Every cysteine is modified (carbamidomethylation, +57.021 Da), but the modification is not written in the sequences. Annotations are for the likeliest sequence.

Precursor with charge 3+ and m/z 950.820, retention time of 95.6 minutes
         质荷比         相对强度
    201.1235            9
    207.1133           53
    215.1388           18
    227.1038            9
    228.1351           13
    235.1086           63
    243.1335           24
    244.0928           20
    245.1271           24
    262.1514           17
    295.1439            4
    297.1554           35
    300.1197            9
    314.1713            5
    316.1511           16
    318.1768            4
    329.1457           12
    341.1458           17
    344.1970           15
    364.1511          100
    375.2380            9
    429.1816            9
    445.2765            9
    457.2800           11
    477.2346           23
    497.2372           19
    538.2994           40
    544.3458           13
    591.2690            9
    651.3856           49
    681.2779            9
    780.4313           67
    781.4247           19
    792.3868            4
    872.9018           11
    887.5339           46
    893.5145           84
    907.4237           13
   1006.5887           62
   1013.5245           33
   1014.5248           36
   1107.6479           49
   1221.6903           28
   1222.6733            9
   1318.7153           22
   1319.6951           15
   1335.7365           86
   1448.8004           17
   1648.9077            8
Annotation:
* 201.12 = int(LS)
* 207.11 = a2
* 215.14 = int(TL)
* 228.14 = int(VQ)
* 235.11 = b2
* 243.13 = int(EI)
* 244.09 = int(QD)
* 245.13 = y2-17
* 262.15 = y2
* 297.16 = int(PAQ)
* 300.12 = int(DSP)
* 314.17 = int(AEI)
* 329.15 = int(QAE)
* 364.15 = b3
* 375.24 = y3
* 477.23 = b4
* 497.24 = int(PAQAE)
* 538.30 = y4
* 651.39 = y5
* 780.43 = y6
* 893.51 = y7
* 1006.59 = y8
* 1107.65 = y9
* 1221.69 = y10
* 1318.72 = y11-17
* 1335.74 = y11
* 1448.80 = y12
* 1648.91 = y14
Top candidate: YAEIVQDSPAQAEINNTLLELYLSR
Confidence: 0.99
Alternatives: none
Formula: C126H200N32O43; Intensity explained: 75%; Order not fixed by the main ion series: Y1-A2, V5-Q11, A12-E13, S24-R25

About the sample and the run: Sample from Arabidopsis thaliana. Recorded for this sample: strain: Col-0; material: roots; treatment: naphthyl acetic acid; dose: 5 µM; time: 3 days after treatment (17 days growth); medium: 0.3x Murashige and Skoog, 1% sucrose, liquid; extract: anti-GFP co-immunoprecipitation of crosslinked microsomes. Cleavage enzyme: trypsin. Tandem mass spectra were obtained on Q Exactive.